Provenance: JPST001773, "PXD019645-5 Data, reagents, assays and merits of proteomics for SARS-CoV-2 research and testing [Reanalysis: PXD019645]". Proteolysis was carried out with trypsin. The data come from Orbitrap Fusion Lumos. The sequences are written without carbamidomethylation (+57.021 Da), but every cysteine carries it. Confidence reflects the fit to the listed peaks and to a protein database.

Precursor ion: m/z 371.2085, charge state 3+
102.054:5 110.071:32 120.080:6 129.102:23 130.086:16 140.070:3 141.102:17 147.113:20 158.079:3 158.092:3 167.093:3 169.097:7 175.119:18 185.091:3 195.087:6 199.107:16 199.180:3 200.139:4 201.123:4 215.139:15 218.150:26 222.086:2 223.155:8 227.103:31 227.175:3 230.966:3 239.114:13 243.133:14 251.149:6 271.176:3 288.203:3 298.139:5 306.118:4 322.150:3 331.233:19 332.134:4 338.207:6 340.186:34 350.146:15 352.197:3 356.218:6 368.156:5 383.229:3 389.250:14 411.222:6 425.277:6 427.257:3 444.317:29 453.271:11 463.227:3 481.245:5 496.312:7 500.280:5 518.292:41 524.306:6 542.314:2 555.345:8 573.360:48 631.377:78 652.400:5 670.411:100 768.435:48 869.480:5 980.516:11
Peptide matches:
* LETHLETIR (99%)
Mods: none
Bond coverage: 7 of 8
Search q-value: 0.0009
Stretches of unproven order: L1-E2
Peak annotations: 631.38: y(5) | 768.44: y(6) | 518.29: y(4) | 110.07: immonium H | 175.12: y(1) | 215.14: a(2) | 350.15: internal-ETH-H2O | 243.13: b(2) | 389.25: y(3) | 980.52: y(8)-H2O | 869.48: y(7) | 368.16: internal-ETH | 102.05: immonium E | 481.25: b(4) | 500.28: y(4)-H2O | 158.09: y(1)-NH3 | 352.20: internal-THL | 463.23: b(4)-H2O | 271.18: y(2)-NH3 | 288.20: y(2)